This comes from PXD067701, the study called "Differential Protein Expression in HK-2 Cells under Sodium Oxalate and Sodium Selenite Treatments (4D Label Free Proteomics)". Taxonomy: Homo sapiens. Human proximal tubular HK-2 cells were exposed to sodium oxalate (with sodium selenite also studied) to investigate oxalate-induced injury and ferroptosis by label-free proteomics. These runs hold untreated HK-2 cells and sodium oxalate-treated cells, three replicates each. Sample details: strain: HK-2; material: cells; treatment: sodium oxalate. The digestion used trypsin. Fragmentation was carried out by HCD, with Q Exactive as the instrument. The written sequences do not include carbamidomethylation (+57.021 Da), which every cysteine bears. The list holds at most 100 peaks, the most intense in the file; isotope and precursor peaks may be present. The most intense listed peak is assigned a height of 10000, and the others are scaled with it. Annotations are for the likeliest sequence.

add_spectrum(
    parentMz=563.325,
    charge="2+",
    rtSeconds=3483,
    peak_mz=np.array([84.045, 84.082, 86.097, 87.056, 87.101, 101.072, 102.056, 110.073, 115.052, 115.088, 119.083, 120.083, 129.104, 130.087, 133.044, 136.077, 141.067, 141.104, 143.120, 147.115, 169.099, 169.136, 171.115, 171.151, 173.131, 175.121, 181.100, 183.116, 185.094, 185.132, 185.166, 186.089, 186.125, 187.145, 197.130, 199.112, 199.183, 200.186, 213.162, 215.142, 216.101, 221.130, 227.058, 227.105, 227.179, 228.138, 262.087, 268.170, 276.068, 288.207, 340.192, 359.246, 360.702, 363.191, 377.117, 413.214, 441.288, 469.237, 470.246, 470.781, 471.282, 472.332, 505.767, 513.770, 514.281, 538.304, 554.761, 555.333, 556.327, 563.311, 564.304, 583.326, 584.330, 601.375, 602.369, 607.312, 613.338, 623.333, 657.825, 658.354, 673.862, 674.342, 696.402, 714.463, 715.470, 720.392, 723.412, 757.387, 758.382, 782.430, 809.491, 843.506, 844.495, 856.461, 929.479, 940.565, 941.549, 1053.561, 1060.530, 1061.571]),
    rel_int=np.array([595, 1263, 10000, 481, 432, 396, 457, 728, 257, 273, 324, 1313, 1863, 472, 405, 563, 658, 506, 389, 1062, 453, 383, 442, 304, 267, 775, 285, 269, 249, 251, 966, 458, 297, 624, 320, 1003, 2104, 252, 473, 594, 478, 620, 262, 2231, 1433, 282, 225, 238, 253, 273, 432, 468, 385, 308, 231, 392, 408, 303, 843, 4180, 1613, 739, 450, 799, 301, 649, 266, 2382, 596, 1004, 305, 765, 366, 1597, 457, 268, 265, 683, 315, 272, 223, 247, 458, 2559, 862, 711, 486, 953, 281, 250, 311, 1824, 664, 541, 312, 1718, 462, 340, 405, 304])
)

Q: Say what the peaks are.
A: 175.121 [y1+ +R], 288.207 [y2+ +L], 359.246 [y3+ +A], 472.332 [y4+ +L], 601.375 [y5+ +E], 714.463 [y6+ +I], 843.506 [y7+ +E], 940.565 [y8+ +P], 470.781 [y8++], 115.052 [b2+ +GG], 186.089 [b3+ +A], 87.056 [a2+], 340.192 [int(PEI)], 469.237 [int(PEIE)], 84.045 [E-H2O immonium], 86.097 [L/I immonium], 102.056 [E immonium], 87.101 [L/I immonium isotope], 471.282 [y8++ isotope], 715.470 [y6+ isotope]

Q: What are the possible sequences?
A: GGAPEIELALR
Match confidence: 99%